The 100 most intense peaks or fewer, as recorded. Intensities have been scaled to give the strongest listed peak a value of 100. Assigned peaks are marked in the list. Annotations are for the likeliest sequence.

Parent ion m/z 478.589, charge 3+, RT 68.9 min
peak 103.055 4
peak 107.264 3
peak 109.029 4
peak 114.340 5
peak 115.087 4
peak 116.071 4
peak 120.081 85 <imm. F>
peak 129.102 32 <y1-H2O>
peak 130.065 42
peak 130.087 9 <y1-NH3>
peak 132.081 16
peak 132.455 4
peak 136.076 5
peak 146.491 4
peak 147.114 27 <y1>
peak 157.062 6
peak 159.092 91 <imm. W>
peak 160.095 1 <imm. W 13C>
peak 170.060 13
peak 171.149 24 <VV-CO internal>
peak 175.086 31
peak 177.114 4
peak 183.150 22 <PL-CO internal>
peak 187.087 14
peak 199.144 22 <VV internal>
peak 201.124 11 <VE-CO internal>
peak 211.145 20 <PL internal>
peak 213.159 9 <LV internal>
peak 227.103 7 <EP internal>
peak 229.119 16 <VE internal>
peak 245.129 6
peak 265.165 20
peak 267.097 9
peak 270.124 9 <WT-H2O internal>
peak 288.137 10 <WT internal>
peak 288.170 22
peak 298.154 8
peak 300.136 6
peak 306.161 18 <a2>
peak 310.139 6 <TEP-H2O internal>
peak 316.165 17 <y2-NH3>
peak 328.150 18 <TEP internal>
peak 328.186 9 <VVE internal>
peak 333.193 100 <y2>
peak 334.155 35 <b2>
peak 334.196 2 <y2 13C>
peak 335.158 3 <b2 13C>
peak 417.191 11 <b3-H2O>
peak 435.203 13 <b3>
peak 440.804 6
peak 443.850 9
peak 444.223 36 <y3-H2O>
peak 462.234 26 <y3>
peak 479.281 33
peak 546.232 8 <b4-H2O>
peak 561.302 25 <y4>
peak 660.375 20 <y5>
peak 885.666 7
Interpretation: FWTEPLVVEWK
Reliability: 0.99
Modified residues: none
Elemental formula: C72H100N14O17
Monoisotopic mass: 1432.7391 Da
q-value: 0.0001
Protein match: 34 kDa membrane antigen (HMPREF9195_02240, A0AA87NND5)
Protein positions: 188-198
Precursor neutral mass: 1432.745 Da
Order taken from the database: F1-W2, E4-L6

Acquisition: Experimental condition: material: cell pellet. Protease for the digest: trypsin. MS/MS acquired on Q Exactive.